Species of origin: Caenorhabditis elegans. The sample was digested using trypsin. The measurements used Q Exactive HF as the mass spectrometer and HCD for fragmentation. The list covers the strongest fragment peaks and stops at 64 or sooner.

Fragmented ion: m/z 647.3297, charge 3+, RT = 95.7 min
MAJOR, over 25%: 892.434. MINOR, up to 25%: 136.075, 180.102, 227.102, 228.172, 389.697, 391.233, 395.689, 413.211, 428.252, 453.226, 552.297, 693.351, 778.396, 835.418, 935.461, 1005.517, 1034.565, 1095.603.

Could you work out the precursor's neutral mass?
1938.967 Da, calculated as (m/z − 1.00728) × 3.

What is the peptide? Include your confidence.
KVYTSNNQLGGPEVMFR
Estimated probability: 0.99

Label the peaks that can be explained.
136.075: imm Y | 227.102: int. PE | 228.172: b2 | 389.697: y6(2+) | 391.233: b3 | 395.689: b7-NH3(2+) | 413.211: int. NQLG | 453.226: y3 | 552.297: y4 | 693.351: b6 | 778.396: y6 | 835.418: y7 | 892.434: y8 | 935.461: b8 | 1005.517: y9

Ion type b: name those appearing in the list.
b2, b3, b6 and b8.

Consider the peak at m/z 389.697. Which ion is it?
The ion observed at m/z 389.697 is y6(2+). It represents the last 6 residues (PEVMFR), charge 2+.

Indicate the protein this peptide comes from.
Acetyl-CoA carboxylase (pod-2, H2L0M0), residues 1727 to 1743.

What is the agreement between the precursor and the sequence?
The calculated m/z is 647.3280, so the error is +2.6 ppm.